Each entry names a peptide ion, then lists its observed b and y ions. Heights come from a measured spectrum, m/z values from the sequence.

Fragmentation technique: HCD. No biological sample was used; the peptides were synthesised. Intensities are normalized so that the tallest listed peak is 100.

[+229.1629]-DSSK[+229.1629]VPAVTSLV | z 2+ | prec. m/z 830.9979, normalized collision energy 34
118.086 1.0 = y1
231.170 11.0 = y2
318.202 1.0 = y3
345.197 17.0 = b1
419.250 1.0 = y4
432.229 4.0 = b2
519.261 4.0 = b3
536.824 12.0 = b6 2+
572.342 100.0 = b7 2+
621.877 66.0 = b8 2+
658.903 6.0 = y11 2+
672.400 47.0 = b9 2+
686.408 3.0 = y7
715.916 46.0 = b10 2+
772.458 12.0 = b11 2+
876.519 14.0 = b4
975.588 15.0 = b5
1143.677 4.0 = b7
1242.746 3.0 = b8
1316.799 1.0 = y11
1343.793 1.0 = b9

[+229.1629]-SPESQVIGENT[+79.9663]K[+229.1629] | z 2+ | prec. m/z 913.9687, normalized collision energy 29
317.202 65.0 = b1
376.276 100.0 = y1
543.298 28.0 = b3
630.330 8.0 = b4
671.333 8.0 = y3
755.871 11.0 = y11 2+
758.388 26.0 = b5
857.457 39.0 = b6
970.541 45.0 = b7
1027.562 9.0 = b8
1069.549 8.0 = y7
1156.605 18.0 = b9
1270.648 14.0 = b10
1284.640 8.0 = y9
1510.735 14.0 = y11

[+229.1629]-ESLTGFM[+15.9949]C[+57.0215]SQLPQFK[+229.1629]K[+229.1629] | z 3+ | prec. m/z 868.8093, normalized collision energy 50
359.213 61.0 = b1
376.276 28.0 = y1
440.805 2.0 = y3 2+
446.245 91.0 = b2
553.360 5.0 = y5 2+
559.329 48.0 = b3
660.377 44.0 = b4
717.398 100.0 = b5
733.534 9.0 = y2
864.466 37.0 = b6
880.602 7.0 = y3
1008.661 2.0 = y4
1011.502 1.0 = b7
1105.713 9.0 = y5

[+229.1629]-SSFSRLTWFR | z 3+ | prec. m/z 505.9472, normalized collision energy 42
175.119 100.0 = y1
305.161 20.0 = y4 2+
317.202 10.0 = b1
322.187 19.0 = y2
397.722 23.0 = b5 2+
404.234 49.0 = b2
454.264 4.0 = b6 2+
504.787 23.0 = b7 2+
508.267 29.0 = y3
551.303 32.0 = b3
556.804 4.0 = y8 2+
597.827 15.0 = b8 2+
600.320 7.0 = y9 2+
609.314 47.0 = y4
638.335 14.0 = b4
671.361 13.0 = b9 2+
722.398 30.0 = y5

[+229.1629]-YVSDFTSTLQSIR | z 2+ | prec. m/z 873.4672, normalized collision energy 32
175.119 52.0 = y1
288.203 13.0 = y2
359.216 4.0 = y6 2+
375.235 8.0 = y3
393.234 88.0 = b1
492.302 51.0 = b2
503.294 6.0 = y4
579.334 16.0 = b3
584.304 5.0 = y10 2+
616.378 6.0 = y5
694.361 100.0 = b4
717.425 7.0 = y6
804.457 12.0 = y7
841.429 37.0 = b5
905.505 18.0 = y8
942.477 18.0 = b6
1029.509 12.0 = b7
1052.573 90.0 = y9
1130.557 17.0 = b8
1167.600 17.0 = y10
1243.641 13.0 = b9
1254.632 57.0 = y11
1353.701 56.0 = y12
1371.699 12.0 = b10
1458.731 9.0 = b11
1571.815 11.0 = b12

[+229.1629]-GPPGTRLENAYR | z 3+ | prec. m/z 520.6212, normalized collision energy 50
175.119 63.0 = y1
287.192 100.0 = b1
338.182 8.0 = y2
384.244 25.0 = b2
398.237 8.0 = b6 2+
409.219 9.0 = y3
519.301 11.0 = b8 2+
523.262 19.0 = y4
538.319 21.0 = b4
540.283 2.0 = y9 2+
576.322 11.0 = b9 2+
588.810 3.0 = y10 2+
637.336 6.0 = y11 2+
639.366 6.0 = b5
652.305 12.0 = y5
765.389 12.0 = y6
1022.538 1.0 = y8

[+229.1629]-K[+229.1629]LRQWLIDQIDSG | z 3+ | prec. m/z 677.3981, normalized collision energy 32
163.071 32.0 = y2
278.098 7.2 = y3
294.218 1.0 = b1 2+
391.182 2.1 = y4
428.810 2.1 = b3 2+
492.840 3.1 = b4 2+
585.879 10.3 = b5 2+
587.428 2.1 = b1
642.421 29.9 = b6 2+
698.963 23.7 = b7 2+
756.477 100.0 = b8 2+
820.506 98.9 = b9 2+
877.048 10.3 = b10 2+
934.562 27.8 = b11 2+

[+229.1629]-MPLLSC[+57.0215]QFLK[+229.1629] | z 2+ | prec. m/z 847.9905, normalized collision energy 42
361.211 100.0 = b1
376.276 70.0 = y1
458.263 16.0 = b2
489.360 27.0 = y2
571.348 26.0 = b3
636.428 18.0 = y3
684.432 12.0 = b4
764.487 7.0 = y4
771.464 6.0 = b5
924.517 7.0 = y5
931.494 4.0 = b6
1011.549 11.0 = y6
1059.553 5.0 = b7
1124.634 6.0 = y7
1206.621 2.0 = b8
1237.718 2.0 = y8
1334.770 7.0 = y9

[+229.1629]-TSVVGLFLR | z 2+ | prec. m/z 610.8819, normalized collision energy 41
175.119 87.0 = y1
288.203 10.0 = y2
331.218 18.0 = b1
418.250 41.0 = b2
435.271 6.0 = y3
517.318 43.0 = b3
548.355 4.0 = y4
605.377 14.0 = y5
616.387 25.0 = b4
673.408 100.0 = b5
704.445 14.0 = y6
786.492 58.0 = b6
803.514 8.0 = y7
890.546 24.0 = y8
933.561 19.0 = b7

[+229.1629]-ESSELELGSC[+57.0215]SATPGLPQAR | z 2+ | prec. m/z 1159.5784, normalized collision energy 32
175.119 17.0 = y1
246.156 7.0 = y2
359.213 33.0 = b1
446.245 9.0 = b2
471.267 61.0 = y4
533.277 17.0 = b3
662.319 55.0 = b4
738.426 100.0 = y7
775.404 43.0 = b5
839.473 17.0 = y8
904.446 71.0 = b6
910.510 11.0 = y9
997.543 10.0 = y10
1017.530 42.0 = b7
1074.552 14.0 = b8
1244.605 13.0 = y12
1301.627 32.0 = y13
1414.711 21.0 = y14
1479.683 10.0 = b12
1543.753 10.0 = y15
1580.731 11.0 = b13

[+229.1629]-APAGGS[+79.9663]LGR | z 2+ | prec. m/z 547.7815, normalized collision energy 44
175.119 77.0 = y1
232.140 13.0 = y2
301.207 100.0 = b1
345.224 18.0 = y3
398.260 4.0 = b2
469.297 20.0 = b3
526.319 23.0 = b4
583.340 13.0 = b5